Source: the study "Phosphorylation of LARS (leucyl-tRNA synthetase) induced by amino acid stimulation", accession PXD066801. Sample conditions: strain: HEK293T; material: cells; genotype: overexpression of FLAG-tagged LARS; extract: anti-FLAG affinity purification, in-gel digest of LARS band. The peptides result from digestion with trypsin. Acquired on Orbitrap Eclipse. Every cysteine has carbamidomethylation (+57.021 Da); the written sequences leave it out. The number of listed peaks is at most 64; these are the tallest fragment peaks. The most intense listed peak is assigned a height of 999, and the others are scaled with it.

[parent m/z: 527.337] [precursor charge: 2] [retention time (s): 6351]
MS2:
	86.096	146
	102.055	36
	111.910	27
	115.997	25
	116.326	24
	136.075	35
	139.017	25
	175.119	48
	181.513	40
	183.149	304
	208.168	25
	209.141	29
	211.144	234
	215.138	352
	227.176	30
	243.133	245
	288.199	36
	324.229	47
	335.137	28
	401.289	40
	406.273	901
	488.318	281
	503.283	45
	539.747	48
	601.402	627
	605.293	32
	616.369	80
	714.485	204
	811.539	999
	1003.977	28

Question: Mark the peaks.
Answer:
mz,ion
175.12,y1
288.20,y2
401.29,y3
488.32,y4
601.40,y5
714.49,y6
811.54,y7
406.27,y7 2+
243.13,b2
215.14,a2
183.15,internal PL-CO
211.14,internal PL
227.18,internal LL
324.23,internal PLL
86.10,imm. L/I
102.06,imm. E

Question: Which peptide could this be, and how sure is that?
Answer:
1. LEPLLSIIR - confident, 99%

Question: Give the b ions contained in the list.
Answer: b2.